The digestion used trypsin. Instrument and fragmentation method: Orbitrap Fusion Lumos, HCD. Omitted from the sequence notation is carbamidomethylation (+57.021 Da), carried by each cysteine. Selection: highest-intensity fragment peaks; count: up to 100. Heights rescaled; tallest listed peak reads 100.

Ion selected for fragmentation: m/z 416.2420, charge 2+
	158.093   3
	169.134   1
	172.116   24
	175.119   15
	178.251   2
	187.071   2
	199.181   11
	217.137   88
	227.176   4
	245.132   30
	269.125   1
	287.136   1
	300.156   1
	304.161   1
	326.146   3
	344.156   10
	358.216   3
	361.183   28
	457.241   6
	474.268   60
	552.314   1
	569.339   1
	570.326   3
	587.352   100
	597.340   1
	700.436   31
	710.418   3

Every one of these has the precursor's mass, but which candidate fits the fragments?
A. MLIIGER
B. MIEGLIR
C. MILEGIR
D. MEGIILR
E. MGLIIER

A, peptide MLIIGER.

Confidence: high, 99%
Peak labels:
587.352	y5
217.137	a2
474.268	y4
700.436	y6
245.132	b2
361.183	y3
175.119	y1
199.181	int. LI-CO
344.156	y3-NH3
457.241	y4-NH3
227.176	int. LI
358.216	b3
158.093	y1-NH3
570.326	y5-NH3
187.071	int. GE
287.136	y2-NH3
304.161	y2
569.339	y5-H2O
300.156	int. IGE